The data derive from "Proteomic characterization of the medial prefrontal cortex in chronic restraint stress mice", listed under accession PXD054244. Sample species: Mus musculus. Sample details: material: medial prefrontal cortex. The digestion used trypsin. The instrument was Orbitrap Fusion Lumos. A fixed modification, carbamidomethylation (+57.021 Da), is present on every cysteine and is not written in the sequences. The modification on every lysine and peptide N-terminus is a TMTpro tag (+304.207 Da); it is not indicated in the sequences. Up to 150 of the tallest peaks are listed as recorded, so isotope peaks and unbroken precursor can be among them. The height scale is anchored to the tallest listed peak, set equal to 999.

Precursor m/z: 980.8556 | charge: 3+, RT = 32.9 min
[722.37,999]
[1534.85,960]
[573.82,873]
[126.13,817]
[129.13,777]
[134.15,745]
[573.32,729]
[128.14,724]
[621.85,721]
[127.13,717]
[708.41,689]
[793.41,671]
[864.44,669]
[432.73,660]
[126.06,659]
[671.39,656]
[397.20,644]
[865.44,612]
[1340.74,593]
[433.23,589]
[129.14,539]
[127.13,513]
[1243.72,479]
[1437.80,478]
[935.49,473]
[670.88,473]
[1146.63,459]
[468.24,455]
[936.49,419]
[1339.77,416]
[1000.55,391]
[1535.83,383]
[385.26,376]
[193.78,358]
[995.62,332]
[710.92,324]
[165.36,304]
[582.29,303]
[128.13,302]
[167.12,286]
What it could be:
1) GGSTDAAATSGVQPPPPPPATAPPEPLR (confidence 0.90)
PTMs: only the fixed ones
Chemical formula: C123[13C]7H207N33[15N]2O42
Theoretical neutral mass: 2939.5313 Da
Explained intensity: 57%
Bond coverage: 9 of 27
Protein: CDK5 and ABL1 enzyme substrate 1 (Cables1, Q9ESJ1)
Location: 21-48
Organism: Mus musculus
Observed mass: 2939.545 Da
Residues whose order the peaks leave open: G1-D5, T9-P15, P18-A22, P23-E25, P26-R28
Assigned peaks:
ion	m/z
reporter	126.13
reporter	127.13
reporter	127.13
reporter	128.13
reporter	128.14
reporter	129.13
reporter	129.14
reporter	134.15
y3	385.26
y11++	573.32
y11++ M+1	573.82
y12++	621.85
y6	708.41
b5	722.37
b6	793.41
b7	864.44
b7 M+1	865.44
b8	935.49
b8 M+1	936.49
y13	1339.77